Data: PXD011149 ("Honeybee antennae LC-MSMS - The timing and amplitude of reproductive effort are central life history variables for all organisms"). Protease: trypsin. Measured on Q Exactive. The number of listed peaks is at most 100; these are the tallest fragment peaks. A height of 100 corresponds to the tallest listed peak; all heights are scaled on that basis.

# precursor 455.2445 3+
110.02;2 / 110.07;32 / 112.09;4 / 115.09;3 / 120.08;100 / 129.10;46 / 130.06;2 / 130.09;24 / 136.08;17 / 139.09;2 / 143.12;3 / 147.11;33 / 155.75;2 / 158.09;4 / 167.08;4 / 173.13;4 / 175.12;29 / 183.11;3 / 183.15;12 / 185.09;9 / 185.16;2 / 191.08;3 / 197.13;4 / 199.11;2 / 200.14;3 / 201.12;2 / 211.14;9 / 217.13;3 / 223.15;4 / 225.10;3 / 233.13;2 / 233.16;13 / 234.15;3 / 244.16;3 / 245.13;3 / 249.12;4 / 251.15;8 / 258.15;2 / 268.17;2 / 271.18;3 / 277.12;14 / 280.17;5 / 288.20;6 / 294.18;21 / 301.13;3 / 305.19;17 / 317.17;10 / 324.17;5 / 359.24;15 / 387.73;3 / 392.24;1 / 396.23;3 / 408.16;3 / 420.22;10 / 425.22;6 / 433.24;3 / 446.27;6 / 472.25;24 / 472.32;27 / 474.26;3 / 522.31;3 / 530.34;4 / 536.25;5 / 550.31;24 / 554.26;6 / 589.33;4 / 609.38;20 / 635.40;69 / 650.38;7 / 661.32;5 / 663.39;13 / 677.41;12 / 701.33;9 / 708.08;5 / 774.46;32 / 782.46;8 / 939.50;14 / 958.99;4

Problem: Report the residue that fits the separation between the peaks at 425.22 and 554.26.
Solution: Gap 129.04: glutamate (E), residue mass 129.04.

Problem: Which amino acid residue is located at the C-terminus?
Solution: The residue is lysine (K).

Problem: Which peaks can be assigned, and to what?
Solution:
ion	m/z
y1	147.11
y2	294.18
y3	425.22
y4	554.26
y5	701.33
b3	396.23
b5	550.31
b6	663.39
b8	939.50
y1-H2O	129.10
y1-NH3	130.09
y4-H2O	536.25
a5	522.31
a6	635.40
internal-FEM	408.16
immonium R-NH3	112.09
immonium F	120.08

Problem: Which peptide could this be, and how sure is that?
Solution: [-17.0265]-QKRPGIFEMFK - 99%

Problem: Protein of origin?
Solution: Uncharacterized protein LOC724536 (724536, A0A7M7LIA9), residues 185 to 195.

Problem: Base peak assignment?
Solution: What appears at m/z 120.08 is immonium F, namely the immonium ion of phenylalanine.

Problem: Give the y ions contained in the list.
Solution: y1, y2, y3, y4 and y5.